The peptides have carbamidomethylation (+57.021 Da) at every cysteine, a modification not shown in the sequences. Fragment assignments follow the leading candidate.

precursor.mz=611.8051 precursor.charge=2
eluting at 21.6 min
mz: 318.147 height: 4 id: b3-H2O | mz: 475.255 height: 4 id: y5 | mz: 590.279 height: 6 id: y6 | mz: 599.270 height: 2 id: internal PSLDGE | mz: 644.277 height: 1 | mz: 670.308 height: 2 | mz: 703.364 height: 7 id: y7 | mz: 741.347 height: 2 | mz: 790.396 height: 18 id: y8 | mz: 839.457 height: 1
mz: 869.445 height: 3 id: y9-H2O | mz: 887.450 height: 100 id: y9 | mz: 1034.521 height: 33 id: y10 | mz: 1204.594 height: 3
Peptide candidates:
* STFPSLDGEAAK (secure, 99%)
Molecular formula: C53H83N13O20 | Calculated mass: 1221.5877 Da | Precursor mass error: +6.5 ppm | Share of listed intensity explained: 95% | Cleavages seen: 6 of 11 | Precursor neutral mass: 1221.596 Da

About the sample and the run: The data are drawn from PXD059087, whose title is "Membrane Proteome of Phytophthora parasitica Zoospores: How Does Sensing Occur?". Sample species: Phytophthora nicotianae. The sample: material: zoospore flagella membrane fraction; time: zoospore stage; medium: V8 liquid medium, then 2% water agar for 7 days, zoospores released in water; extract: membrane-enriched (Mem-PER), SDS-PAGE gel band in-gel tryptic digest. The peptides result from digestion with trypsin. The instrument was timsTOF Pro.